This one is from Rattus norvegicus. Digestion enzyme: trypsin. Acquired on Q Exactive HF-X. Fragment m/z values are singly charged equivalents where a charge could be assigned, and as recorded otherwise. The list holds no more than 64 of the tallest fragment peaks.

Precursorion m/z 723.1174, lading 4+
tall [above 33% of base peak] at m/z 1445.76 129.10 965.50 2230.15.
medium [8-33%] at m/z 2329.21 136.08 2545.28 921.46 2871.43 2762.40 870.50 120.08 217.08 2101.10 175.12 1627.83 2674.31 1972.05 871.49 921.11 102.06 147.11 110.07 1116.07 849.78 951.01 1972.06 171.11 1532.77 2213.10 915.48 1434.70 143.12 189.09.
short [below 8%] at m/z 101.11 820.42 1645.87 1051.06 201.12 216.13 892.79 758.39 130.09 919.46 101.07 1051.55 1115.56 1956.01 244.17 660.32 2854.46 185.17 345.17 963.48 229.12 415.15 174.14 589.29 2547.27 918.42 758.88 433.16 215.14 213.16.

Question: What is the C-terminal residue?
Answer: Arginine [R].

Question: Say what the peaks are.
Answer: 175.12 y1 +R, 965.50 y7, 589.29 y9²⁺ +PD, 1532.77 y12 +AQR, 1645.87 y13 +I, 915.48 y15²⁺ +AI, 951.01 y16²⁺ +A, 1972.05 y17 +A, 2101.10 y18 +E, 1051.06 y18²⁺, 2230.15 y19 +E, 1115.56 y19²⁺, 2329.21 y20 +V, 2545.28 y22 +SE, 2674.31 y23 +E, 921.11 y24³⁺ +S, 216.13 b2 +KS, 345.17 b3 +E, 660.32 b6 +SEV, 918.42 b8 +EE, 758.39 y12-NH3²⁺, 1627.83 y13-H2O, 2213.10 y19-NH3, 101.11 a1, 189.09 int SE-CO, 201.12 int EV-CO, 217.08 int SE, 229.12 int EV, 101.07 imm Q, 102.06 imm E, 120.08 imm F

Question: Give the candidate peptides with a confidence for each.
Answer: KSESEVEEAAAIIAQRPDNPREFFR
Posterior probability: 0.99

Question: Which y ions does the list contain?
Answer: y1, y7, y9, y12, y13, y15, y16, y17, y18, y19, y20, y22, y23 and y24.

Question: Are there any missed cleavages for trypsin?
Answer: The sequence shows 2: after K1 and R21.

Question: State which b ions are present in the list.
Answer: b2, b3, b6 and b8.

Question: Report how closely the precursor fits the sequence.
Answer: m/z (calc) = 723.1177; error = -0.4 ppm.